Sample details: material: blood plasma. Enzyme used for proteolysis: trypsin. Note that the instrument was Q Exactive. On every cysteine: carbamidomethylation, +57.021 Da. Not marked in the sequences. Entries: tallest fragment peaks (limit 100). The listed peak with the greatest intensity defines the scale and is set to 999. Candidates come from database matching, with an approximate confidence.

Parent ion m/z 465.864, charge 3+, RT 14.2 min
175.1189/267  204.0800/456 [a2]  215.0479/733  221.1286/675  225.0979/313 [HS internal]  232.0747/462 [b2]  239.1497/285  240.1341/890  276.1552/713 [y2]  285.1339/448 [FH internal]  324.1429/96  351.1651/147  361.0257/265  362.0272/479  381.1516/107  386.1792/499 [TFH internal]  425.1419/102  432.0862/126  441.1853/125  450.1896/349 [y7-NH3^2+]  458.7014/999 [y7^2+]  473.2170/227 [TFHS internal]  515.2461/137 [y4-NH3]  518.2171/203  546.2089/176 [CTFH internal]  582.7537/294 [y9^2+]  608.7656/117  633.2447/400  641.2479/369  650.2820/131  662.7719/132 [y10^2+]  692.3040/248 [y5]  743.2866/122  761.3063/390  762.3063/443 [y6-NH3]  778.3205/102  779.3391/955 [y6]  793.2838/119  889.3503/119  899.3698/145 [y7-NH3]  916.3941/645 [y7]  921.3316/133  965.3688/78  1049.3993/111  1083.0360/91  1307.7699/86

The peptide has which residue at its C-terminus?
E (glutamate).

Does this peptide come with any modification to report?
Modifications to report: none.

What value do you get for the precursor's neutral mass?
Neutral mass: 1394.570 Da; formula: (m/z − 1.00728) × 3.

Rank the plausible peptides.
1) ACTFHSCQQKE 99%

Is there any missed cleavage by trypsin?
1 (after K10).

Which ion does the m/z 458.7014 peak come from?
At m/z 458.7014 the ion is y7^2+, which denotes the last 7 residues (HSCQQKE), charge 2+.

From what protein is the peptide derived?
Serotransferrin-1 (tf1, P80426), residues 680 to 690 (other genes whose proteins hold it: 4).